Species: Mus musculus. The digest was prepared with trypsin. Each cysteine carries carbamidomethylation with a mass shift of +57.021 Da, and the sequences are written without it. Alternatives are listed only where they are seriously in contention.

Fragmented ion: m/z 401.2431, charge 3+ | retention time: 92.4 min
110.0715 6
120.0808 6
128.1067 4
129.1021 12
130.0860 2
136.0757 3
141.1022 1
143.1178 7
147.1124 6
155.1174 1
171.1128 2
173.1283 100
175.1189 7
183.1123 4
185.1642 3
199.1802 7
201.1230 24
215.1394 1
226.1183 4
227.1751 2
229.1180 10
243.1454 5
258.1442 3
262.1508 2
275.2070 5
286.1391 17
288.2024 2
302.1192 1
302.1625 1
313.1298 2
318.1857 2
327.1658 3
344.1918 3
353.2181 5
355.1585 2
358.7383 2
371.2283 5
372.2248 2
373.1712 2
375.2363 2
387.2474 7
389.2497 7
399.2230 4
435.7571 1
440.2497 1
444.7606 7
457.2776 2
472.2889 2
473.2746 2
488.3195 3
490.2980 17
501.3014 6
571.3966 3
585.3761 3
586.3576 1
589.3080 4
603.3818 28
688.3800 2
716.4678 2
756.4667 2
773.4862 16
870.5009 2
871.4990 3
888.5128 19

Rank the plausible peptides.
#1 SLIN(deam)GILTNKK (confidence 0.99)

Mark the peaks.
| m/z | ion |
|---|---|
| 129.1021 | y1-H2O |
| 130.0860 | y1-NH3 |
| 143.1178 | internal-GI-CO |
| 147.1124 | y1 |
| 171.1128 | internal-GI |
| 173.1283 | a2 |
| 183.1123 | b2-H2O |
| 199.1802 | internal-LI-CO |
| 201.1230 | b2 |
| 215.1394 | internal-LT |
| 227.1751 | internal-LI |
| 229.1180 | internal-IN(deam) |
| 243.1454 | internal-NK |
| 275.2070 | y2 |
| 286.1391 | internal-IN(deam)G |
| 344.1918 | internal-TNK |
| 358.7383 | y6++ |
| 372.2248 | y3-NH3 |
| 387.2474 | y7++ |
| 389.2497 | y3 |
| 399.2230 | internal-LIN(deam)G |
| 435.7571 | y8-H2O++ |
| 444.7606 | y8++ |
| 457.2776 | internal-LTNK |
| 472.2889 | y4-H2O |
| 473.2746 | y4-NH3 |
| 490.2980 | y4 |
| 501.3014 | y9++ |
| 585.3761 | y5-H2O |
| 586.3576 | y5-NH3 |
| 603.3818 | y5 |
| 716.4678 | y6 |
| 756.4667 | y7-NH3 |
| 773.4862 | y7 |
| 870.5009 | y8-H2O |
| 871.4990 | y8-H2O 13C |
| 888.5128 | y8 |

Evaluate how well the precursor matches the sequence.
Using the theoretical m/z of 401.2432, one obtains an error of -0.3 ppm.

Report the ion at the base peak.
For m/z 173.1283, the assignment is a2: the first 2 residues (SL), charge 1+, minus CO.